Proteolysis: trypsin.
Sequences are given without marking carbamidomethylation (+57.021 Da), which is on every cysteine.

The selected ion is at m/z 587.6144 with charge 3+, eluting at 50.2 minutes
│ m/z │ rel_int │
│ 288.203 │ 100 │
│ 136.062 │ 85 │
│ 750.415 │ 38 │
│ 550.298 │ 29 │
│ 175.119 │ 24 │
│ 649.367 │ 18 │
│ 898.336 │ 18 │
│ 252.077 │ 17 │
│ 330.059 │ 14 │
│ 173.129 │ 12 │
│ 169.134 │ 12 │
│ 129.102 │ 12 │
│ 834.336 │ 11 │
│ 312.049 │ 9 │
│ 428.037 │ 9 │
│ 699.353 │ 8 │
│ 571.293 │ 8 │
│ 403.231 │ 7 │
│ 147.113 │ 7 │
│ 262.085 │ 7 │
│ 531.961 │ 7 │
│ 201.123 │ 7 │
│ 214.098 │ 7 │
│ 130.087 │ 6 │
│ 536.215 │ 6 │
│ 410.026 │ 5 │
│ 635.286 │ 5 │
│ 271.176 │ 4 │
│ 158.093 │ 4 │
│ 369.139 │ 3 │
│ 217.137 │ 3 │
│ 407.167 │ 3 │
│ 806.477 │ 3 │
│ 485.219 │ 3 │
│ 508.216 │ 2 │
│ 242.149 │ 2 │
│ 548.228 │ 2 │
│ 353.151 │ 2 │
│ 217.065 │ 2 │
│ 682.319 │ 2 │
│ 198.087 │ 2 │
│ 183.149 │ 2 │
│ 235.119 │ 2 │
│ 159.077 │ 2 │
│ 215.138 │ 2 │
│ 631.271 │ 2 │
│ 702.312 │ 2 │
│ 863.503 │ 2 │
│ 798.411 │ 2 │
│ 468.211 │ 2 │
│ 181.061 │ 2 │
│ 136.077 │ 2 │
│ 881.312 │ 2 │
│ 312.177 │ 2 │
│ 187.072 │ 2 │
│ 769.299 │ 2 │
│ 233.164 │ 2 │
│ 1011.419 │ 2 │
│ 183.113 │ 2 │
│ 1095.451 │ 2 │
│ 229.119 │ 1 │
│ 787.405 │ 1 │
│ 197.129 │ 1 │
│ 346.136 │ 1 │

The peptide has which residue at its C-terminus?
Arginine, R.

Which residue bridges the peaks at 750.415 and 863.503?
The two peaks differ by 113.088; this matches leucine or isoleucine (L/I), residue mass 113.084.

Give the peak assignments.
158.09	y1-NH3
173.13	internal TV-CO
175.12	y1
183.11	internal TV-H2O
197.13	internal IT-H2O
198.09	b2-CH4SO
201.12	internal TV
215.14	internal IT
229.12	internal DL
235.12	internal PH
262.09	b2
271.18	y2-NH3
288.20	y2
403.23	y3
407.17	internal PHGD
548.23	b10-NH3++
550.30	y4
649.37	y5
750.42	y6
769.30	b7
834.34	b8-CH4SO
863.50	y7
881.31	b8-NH3
898.34	b8
1011.42	b9
1095.45	b10-NH3

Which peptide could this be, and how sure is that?
M[Oxidation]NTPHGDEITVFDLR, 0.99

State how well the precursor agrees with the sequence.
Theory gives m/z 587.6139; the error is then +0.8 ppm.

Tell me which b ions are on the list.
b2, b7, b8 and b9.